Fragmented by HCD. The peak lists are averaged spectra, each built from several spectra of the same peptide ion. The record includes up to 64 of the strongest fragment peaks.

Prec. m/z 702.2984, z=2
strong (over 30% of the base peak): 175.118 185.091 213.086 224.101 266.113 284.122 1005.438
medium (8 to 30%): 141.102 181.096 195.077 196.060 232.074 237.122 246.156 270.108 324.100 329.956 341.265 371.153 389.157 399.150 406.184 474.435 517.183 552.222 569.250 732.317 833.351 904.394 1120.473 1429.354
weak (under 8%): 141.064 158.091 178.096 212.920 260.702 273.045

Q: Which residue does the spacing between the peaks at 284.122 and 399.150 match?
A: Observed 115.028, residue mass 115.027, matched to aspartate (D).

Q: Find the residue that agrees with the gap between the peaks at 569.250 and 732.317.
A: The gap comes to 163.067. The residue that fits is tyrosine (Y), residue mass 163.063.

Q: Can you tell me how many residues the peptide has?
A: Number of residues: 12.

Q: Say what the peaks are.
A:
175.12  y1
246.16  y2
406.18  y3
569.25  y4
732.32  y5
833.35  y6
904.39  y7
1005.44  y8
1120.47  y9
213.09  b2
284.12  b3
399.15  b4
158.09  y1-NH3
389.16  y3-NH3
552.22  y4-NH3
195.08  b2-H2O
266.11  b3-H2O
185.09  a2
371.15  a4
232.07  internal-C[Carbamidomethyl]A
324.10  internal-YC[Carbamidomethyl]

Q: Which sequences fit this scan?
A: DPADTATYYC[Carbamidomethyl]AR
Reliability: 99%
Close rivals: -

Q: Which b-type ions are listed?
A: b2, b3 and b4.

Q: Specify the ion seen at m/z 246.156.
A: That peak, m/z 246.156, is y2: the last 2 residues (AR), charge 1+.